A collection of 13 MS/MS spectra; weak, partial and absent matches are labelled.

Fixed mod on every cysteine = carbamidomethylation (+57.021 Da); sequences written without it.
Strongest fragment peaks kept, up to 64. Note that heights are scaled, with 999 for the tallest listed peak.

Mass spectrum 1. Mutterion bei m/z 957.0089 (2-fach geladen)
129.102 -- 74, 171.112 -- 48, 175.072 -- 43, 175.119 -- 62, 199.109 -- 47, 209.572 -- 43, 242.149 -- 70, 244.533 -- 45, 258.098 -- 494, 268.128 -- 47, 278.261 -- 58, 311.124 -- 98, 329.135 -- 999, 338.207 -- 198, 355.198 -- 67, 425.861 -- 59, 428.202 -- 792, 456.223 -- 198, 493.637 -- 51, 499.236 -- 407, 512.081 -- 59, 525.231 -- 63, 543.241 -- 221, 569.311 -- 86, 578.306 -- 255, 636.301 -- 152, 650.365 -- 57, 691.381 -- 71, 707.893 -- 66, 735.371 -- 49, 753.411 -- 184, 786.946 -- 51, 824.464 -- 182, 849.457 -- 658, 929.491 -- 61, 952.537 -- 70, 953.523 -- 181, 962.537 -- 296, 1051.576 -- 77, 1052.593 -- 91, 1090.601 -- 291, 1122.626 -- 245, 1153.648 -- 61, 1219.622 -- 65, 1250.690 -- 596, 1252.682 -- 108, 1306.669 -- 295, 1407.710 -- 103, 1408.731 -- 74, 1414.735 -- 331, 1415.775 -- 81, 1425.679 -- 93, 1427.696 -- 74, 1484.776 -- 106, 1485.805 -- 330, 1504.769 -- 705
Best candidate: no reliable match

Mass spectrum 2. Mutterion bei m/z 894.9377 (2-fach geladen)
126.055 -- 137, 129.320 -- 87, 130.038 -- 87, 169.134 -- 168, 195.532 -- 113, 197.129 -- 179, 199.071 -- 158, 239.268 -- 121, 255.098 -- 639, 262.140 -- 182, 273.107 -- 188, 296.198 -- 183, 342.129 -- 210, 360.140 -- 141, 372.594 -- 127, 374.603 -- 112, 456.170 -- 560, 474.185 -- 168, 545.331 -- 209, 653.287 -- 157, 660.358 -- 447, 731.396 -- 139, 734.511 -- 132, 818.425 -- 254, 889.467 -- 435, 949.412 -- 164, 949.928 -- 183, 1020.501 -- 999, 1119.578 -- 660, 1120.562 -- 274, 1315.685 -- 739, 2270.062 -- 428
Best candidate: unidentified

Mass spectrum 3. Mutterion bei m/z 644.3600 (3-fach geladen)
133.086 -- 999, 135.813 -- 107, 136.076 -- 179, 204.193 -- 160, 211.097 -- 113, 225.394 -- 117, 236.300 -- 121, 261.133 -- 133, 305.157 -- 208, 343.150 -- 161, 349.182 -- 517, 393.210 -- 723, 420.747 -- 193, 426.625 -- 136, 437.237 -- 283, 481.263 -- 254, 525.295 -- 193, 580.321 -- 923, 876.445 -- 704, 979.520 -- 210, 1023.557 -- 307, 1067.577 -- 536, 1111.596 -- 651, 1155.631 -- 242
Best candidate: no reliable match

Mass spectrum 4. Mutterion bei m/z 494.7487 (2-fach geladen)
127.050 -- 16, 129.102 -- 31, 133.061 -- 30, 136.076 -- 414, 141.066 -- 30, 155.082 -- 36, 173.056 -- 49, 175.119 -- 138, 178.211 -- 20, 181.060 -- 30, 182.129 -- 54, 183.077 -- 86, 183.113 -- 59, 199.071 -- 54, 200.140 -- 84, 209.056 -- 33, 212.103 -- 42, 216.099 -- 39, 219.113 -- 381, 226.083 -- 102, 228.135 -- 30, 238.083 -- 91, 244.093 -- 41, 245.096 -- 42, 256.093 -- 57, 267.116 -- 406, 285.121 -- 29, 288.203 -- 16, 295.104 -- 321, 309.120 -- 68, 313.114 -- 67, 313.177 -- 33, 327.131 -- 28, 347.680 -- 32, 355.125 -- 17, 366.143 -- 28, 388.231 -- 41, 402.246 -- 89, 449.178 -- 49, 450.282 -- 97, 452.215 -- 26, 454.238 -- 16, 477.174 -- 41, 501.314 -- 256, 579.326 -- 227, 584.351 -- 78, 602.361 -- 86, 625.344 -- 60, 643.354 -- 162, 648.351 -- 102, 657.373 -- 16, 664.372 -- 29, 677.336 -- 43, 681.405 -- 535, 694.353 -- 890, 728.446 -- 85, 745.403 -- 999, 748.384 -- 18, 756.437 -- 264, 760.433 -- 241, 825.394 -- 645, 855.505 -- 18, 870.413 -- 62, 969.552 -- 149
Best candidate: ENPM[+15.9949]VNLR
ID confidence: highly likely
Theoretical neutral mass: 987.4808 Da
Bonds covered: 6 of 7
Species: Trichoplusia ni
Order not fixed by the main ion series: E1-N2
Fragment assignments: 175.12 -> y1 | 216.10 -> a2 | 226.08 -> b2-H2O | 244.09 -> b2 | 288.20 -> y2 | 402.25 -> y3 | 501.31 -> y4 | 584.35 -> y5-CH4SO | 648.35 -> y5 | 681.41 -> y6-CH4SO | 745.40 -> y6

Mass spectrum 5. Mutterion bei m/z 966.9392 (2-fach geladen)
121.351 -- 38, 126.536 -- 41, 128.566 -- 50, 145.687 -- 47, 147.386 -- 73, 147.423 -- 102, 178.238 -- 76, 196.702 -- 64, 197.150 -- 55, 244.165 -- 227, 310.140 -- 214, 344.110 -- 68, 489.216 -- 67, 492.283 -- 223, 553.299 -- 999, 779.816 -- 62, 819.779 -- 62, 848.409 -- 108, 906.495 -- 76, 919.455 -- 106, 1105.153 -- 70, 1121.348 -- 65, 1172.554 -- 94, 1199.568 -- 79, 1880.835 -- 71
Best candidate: IMQEQMSGAAMAMPPDPK
ID confidence: about even
Fragment assignments: 244.17 -> y2 | 310.14 -> int PPD | 553.30 -> y5 | 1172.55 -> y12

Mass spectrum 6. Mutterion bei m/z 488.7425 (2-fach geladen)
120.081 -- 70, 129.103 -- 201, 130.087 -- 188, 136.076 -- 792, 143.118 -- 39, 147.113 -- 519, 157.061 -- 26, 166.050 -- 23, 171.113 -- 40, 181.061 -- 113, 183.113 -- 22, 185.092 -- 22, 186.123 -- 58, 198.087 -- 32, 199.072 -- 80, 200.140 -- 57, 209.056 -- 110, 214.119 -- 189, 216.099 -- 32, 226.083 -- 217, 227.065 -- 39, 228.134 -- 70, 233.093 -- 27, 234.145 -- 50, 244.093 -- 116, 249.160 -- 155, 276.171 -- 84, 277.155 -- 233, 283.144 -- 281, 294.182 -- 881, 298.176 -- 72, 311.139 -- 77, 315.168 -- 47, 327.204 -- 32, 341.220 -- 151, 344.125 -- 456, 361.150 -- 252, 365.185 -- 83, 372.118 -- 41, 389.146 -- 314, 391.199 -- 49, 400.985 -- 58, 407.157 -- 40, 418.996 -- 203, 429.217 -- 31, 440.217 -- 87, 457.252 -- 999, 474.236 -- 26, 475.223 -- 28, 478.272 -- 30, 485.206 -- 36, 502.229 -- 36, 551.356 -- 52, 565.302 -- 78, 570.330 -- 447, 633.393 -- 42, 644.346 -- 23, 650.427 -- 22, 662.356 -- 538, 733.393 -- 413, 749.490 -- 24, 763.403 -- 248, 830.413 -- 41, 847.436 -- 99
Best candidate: no confident match

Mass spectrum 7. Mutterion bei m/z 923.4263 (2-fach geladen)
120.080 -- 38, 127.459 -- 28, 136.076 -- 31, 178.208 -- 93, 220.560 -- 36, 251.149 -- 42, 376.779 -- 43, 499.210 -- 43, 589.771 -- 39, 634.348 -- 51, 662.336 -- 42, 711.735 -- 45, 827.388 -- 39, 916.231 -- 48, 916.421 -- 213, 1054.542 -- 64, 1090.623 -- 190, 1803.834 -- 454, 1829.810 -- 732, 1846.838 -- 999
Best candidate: no confident match

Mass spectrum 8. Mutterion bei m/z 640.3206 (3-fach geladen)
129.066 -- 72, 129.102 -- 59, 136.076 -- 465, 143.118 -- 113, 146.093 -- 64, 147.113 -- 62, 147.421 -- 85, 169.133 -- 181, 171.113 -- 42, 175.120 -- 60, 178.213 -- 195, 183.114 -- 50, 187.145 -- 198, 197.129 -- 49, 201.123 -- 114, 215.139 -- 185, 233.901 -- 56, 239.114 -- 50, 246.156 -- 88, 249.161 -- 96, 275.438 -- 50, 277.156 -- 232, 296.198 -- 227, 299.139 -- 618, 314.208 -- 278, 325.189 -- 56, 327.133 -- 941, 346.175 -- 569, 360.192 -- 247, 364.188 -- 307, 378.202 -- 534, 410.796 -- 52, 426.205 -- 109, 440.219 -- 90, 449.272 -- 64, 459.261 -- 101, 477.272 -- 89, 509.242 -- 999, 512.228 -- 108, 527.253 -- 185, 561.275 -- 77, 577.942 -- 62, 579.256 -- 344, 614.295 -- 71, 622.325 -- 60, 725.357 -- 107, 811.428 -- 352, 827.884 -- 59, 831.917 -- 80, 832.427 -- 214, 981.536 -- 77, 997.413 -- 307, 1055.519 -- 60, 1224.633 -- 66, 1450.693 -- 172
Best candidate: QQPVQNNEAVHLWEAR
ID confidence: more likely than not
Fragment assignments: 175.12 -> y1 | 239.11 -> b2-H2O | 246.16 -> y2 | 561.28 -> y4 | 614.30 -> b11-H2O++ | 725.36 -> y12-NH3++ | 811.43 -> y6 | 831.92 -> y14++ | 981.54 -> y8 | 1224.63 -> y10

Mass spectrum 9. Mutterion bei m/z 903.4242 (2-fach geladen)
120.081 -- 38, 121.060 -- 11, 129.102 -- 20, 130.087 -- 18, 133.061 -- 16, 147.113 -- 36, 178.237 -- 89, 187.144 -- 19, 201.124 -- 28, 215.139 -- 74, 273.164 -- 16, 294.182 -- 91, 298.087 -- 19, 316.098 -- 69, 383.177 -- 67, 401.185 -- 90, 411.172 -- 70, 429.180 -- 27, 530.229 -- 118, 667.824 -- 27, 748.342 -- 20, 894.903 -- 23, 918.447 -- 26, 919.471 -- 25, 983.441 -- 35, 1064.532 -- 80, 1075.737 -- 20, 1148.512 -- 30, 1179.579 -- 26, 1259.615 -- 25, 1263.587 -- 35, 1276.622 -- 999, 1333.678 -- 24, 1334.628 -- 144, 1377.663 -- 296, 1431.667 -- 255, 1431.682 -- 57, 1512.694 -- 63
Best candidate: not identified

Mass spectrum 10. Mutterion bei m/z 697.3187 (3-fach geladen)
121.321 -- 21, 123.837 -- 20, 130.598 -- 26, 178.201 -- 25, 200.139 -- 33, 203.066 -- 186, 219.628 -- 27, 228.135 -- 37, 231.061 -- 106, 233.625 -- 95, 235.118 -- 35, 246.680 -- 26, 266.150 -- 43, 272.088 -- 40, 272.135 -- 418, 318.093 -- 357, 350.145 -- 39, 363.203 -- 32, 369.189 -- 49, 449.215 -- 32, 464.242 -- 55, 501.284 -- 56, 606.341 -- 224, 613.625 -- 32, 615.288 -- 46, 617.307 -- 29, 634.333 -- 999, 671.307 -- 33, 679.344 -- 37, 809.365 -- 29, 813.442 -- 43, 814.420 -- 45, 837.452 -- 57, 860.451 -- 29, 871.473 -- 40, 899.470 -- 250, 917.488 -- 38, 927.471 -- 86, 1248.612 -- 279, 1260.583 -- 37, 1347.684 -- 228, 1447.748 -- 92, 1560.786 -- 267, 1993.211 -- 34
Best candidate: no peptide assigned

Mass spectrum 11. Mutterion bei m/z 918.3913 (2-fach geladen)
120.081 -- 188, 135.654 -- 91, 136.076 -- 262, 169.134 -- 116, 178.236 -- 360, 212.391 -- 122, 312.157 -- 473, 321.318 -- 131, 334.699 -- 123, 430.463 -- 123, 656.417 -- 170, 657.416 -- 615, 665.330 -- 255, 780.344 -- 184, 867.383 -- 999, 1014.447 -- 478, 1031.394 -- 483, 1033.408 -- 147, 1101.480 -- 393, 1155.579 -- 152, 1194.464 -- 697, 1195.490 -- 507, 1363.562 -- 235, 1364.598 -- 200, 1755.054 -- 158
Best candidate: no reliable match

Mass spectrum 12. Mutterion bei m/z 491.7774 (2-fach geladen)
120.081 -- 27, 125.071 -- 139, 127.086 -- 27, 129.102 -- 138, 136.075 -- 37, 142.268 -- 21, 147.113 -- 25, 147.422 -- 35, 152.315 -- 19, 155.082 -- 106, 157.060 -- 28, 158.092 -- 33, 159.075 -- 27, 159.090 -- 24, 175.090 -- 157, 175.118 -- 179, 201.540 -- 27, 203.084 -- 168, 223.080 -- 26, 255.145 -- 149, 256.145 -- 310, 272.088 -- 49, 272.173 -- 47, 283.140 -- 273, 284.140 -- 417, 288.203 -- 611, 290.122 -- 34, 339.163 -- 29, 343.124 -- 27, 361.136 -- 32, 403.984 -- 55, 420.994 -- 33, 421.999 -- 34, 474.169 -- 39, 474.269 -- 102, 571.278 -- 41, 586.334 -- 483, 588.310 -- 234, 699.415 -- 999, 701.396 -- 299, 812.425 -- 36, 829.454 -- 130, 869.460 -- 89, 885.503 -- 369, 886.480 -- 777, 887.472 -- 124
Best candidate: no confident match

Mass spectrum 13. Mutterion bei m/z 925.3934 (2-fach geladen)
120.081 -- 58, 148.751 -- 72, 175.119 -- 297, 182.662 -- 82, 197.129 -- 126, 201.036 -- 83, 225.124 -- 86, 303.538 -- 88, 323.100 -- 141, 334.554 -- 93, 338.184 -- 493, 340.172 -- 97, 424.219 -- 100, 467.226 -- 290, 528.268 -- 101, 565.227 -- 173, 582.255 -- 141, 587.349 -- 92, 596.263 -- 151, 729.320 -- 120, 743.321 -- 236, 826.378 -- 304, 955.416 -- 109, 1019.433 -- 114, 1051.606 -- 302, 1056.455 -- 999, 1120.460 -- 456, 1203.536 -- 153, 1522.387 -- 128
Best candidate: not identified

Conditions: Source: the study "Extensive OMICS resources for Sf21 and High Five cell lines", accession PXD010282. Species in the dataset: Spodoptera frugiperda and Trichoplusia ni. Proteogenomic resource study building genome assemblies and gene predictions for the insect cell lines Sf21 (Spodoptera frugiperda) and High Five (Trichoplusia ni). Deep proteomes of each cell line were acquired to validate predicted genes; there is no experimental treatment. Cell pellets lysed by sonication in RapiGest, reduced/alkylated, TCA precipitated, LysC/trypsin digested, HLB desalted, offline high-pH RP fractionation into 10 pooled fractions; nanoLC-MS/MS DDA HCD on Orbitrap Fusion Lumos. The digesting enzyme was trypsin. Fragment peaks have been charge-reduced to 1+ wherever their charge could be determined.